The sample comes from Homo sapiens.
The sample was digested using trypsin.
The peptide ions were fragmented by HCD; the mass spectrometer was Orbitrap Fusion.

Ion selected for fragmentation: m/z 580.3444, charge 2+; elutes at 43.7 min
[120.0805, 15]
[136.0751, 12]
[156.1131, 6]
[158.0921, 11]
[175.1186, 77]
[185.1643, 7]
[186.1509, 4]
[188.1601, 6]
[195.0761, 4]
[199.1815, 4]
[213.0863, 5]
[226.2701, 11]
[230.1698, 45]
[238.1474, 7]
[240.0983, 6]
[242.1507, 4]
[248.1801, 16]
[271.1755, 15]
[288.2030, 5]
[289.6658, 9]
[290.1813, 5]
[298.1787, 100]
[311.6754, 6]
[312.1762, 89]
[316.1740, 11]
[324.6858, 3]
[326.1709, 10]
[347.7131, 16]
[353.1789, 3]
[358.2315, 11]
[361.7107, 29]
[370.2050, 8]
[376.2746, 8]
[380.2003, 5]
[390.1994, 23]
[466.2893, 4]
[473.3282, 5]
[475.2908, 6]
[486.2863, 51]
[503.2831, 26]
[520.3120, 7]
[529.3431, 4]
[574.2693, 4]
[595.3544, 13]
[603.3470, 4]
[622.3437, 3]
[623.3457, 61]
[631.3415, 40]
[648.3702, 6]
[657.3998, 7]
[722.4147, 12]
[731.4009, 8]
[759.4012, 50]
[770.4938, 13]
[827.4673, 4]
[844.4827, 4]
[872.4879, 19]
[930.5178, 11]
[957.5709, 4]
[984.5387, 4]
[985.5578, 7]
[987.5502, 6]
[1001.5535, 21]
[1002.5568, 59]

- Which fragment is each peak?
  y1 +R at 175.1186; y2 +L at 288.2030; y4 +QL at 529.3431; y5 +Q at 657.3998; y6 +L at 770.4938; b1 +(tmt)-C(cam) at 390.1994; b2 +L at 503.2831; b3 +Q at 631.3415; b4 +Q at 759.4012; b5 +L at 872.4879; b6 +L at 985.5578; y1-NH3 at 158.0921; y2-NH3 at 271.1755; a2 at 475.2908; a3 at 603.3470; a4 at 731.4009; a5 at 844.4827; a6 at 957.5709; int. LQQ at 370.2050; whole tag at 230.1698

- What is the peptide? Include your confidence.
  (tmt)-C(cam)LQQLLR (firm)

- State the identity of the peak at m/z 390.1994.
  You are looking at b1 at m/z 390.1994, which corresponds to the first residue (C), charge 1+.